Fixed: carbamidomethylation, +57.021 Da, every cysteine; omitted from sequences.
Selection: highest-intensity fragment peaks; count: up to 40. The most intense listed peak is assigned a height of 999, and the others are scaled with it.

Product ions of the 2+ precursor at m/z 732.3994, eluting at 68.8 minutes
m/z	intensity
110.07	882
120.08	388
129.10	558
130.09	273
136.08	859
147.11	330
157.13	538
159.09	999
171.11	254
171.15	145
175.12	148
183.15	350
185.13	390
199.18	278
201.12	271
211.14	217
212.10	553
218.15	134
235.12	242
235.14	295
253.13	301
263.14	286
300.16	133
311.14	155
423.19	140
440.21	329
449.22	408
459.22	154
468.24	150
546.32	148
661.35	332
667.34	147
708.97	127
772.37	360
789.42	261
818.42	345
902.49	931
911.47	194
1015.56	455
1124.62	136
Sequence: VYWLIQDTAGGIK
Probability correct: 99%
Other candidates: nothing close
Modifications: none | Formula: C69H106N16O19 | Calculated monoisotopic mass: 1462.7820 Da | Intensity explained: 50% | Cleavages seen: 7 of 12 | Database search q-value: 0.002 | Source protein: Neuroglian isoform X1 (411829, A0A7M7MKH7) | Taxon: Apis mellifera | Order not shown by the fragments: V1-Y2, T8-I12
Peaks accounted for:
147.11: y1
546.32: y6
661.35: y7
789.42: y8
902.49: y9
1015.56: y10
263.14: b2
449.22: b3
129.10: y1-H2O
130.09: y1-NH3
772.37: y8-NH3
235.14: a2
171.11: internal GI
136.08: imm(Y)
159.09: imm(W)

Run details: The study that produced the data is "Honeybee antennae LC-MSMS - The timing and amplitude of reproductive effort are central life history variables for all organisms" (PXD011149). The specimen is from Apis mellifera. Proteins were subjected to digestion with trypsin. Instrument for these spectra: Q Exactive.